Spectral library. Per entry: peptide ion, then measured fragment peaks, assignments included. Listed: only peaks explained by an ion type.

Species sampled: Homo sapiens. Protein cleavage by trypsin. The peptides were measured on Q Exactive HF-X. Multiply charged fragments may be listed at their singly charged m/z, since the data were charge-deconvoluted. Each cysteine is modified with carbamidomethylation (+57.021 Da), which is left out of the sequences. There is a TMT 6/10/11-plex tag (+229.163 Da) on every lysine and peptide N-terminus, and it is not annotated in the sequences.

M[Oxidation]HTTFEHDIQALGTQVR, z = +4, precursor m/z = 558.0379
101.071	180	imm(Q)
102.055	45	imm(E)
110.072	705	imm(H)
120.081	70	imm(F)
158.093	97	y1-NH3
175.120	497	y1
230.171	855	whole tag
243.639	188	y4-NH3^2+
269.125	73	int GTQ-H2O
287.136	84	int GTQ
349.679	58	b4-H2O^2+
382.137	46	int EHD
385.221	85	y3-NH3
486.271	50	a2
503.295	62	y4
514.266	77	b2
560.317	712	y5
565.271	51	b7^2+
673.401	315	y6
744.439	288	y7
855.473	84	y8-NH3
872.496	155	y8
928.474	126	b6-CH4SO
974.463	56	b6-H2O
992.473	253	b6
1065.535	81	b7-CH4SO
1111.521	43	b7-H2O
1129.533	74	b7
1180.563	583	b8-CH4SO
1226.551	276	b8-H2O
1244.560	999	b8
1293.650	61	b9-CH4SO
1357.646	90	b9
1421.705	63	b10-CH4SO
Posterior probability: 0.95

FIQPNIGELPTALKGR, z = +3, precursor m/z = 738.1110
101.071	25	imm(Q)
102.055	118	imm(E)
112.087	80	imm(R-NH3)
120.081	25	imm(F)
157.109	25	y1-H2O
158.093	112	y1-NH3
175.119	999	y1
230.171	872	whole tag
377.240	65	b1
490.324	60	b2
618.383	141	b3
684.471	201	y4-H2O
829.480	50	b5
914.563	34	a6
942.557	73	b6
971.623	151	y7
1084.707	46	y8
1270.771	28	y10
1594.952	55	y13
Posterior probability: 0.99

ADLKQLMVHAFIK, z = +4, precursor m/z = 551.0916
101.071	44	imm(Q)
104.053	56	imm(M)
110.071	960	imm(H)
120.081	213	imm(F)
181.109	44	int HA-CO
209.104	78	int HA
230.171	999	whole tag
376.276	698	y1
416.235	94	b2
489.361	277	y2
636.430	297	y3
707.467	233	y4
844.525	70	y5
886.578	259	b4
986.642	77	a5
1014.637	629	b5
1099.729	353	a6
1127.721	774	b6
1230.767	147	a7
1258.761	970	b7
1329.836	123	a8
1357.830	407	b8
1494.888	36	b9
Posterior probability: 0.99

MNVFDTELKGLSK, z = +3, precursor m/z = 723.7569
120.081	80	imm(F)
230.171	999	whole tag
333.216	109	a1
361.212	143	b1
376.277	273	y1
447.260	32	a2
463.309	130	y2
475.255	209	b2
546.329	108	a3
574.323	128	b3
576.393	53	y3
633.415	228	y4
721.391	51	b4
836.419	274	b5
937.469	38	b6
990.673	91	y5
1038.515	30	a7
1066.510	83	b7
1103.758	160	y6
1179.595	42	b8
1232.804	26	y7
1333.849	260	y8
1448.878	44	y9
1593.878	40	b10
1695.014	38	y11
1706.962	41	b11
Posterior probability: 0.99

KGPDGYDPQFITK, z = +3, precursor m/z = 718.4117
101.071	24	imm(Q)
120.081	37	imm(F)
136.076	27	imm(Y)
185.093	14	int PD-CO
198.124	28	int PQ-CO
213.088	16	int PD
226.119	113	int PQ
230.171	336	whole tag
341.146	11	int DPQ
373.188	65	int PQF
376.277	179	y1
459.312	12	y2-H2O
477.325	306	y2
559.435	45	a1
587.430	85	b1
590.409	178	y3
616.457	12	a2
644.452	38	b2
699.877	13	b9-H2O^2+
737.478	211	y4
847.525	19	y5-H2O
848.510	42	y5-NH3
856.532	570	b4
865.537	41	y5
913.552	90	b5
945.565	15	y6-NH3
962.591	271	y6
1048.622	164	a6
1076.618	134	b6
1173.634	42	b7-H2O
1191.645	999	b7
1288.697	38	b8
1297.701	21	y9
1388.762	70	a9
1416.756	145	b9
1535.831	27	a10
1563.825	36	b10
2153.233	48	precursor
Posterior probability: 0.99